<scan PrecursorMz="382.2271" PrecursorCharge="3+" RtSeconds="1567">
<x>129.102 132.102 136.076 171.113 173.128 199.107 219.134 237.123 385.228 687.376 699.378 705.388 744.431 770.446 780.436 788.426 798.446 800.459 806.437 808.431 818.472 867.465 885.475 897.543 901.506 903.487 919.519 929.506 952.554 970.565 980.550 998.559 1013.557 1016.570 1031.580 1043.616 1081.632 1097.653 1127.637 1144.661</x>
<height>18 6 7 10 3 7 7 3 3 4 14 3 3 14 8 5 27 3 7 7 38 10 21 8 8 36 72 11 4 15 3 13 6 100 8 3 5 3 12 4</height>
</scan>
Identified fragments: 132.102 y1 +L, 219.134 y2 +S, 818.472 y7, 919.519 y8 +T, 1016.570 y9 +P, 699.378 b6, 800.459 y7-H2O, 901.506 y8-H2O, 998.559 y9-H2O, 199.107 b4-NH3++, 1144.661 precursor
Top candidate: KPTSERKVSL, 99%
Modifications: none | Monoisotopic mass: 1143.6612 Da | Precursor mass error: -1.5 ppm | Intensity explained: 51% | Backbone bonds with an ion: 6 of 9 | Source protein: Kinetochore protein NDC80 homolog (NDC80, O14777) | Protein's organism: Homo sapiens | Observed mass: 1143.659 Da

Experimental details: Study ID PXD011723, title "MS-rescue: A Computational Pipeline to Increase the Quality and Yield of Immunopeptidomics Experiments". Species of origin: Homo sapiens. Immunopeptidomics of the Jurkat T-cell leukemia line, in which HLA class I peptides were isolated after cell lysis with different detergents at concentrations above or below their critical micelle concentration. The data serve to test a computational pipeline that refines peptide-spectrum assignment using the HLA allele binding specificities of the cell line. Detergent lysis, W6/32 anti-HLA class I immunoprecipitation, acid elution, reversed-phase prefractionation pooled into two fractions (odd/even), nano-UPLC-MS/MS on Orbitrap Fusion Lumos, unspecific cleavage, label-free. Recorded for this sample: strain: Jurkat; material: cells; health: T-cell acute lymphoblastic leukemia; treatment: lysis with sodium deoxycholate; dose: 0.25% (w/v); extract: HLA class I immunoprecipitation (W6/32); fraction: pooled odd fractions. Sample preparation did not include digestion with a protease. The mass spectrometer was Orbitrap Fusion Lumos.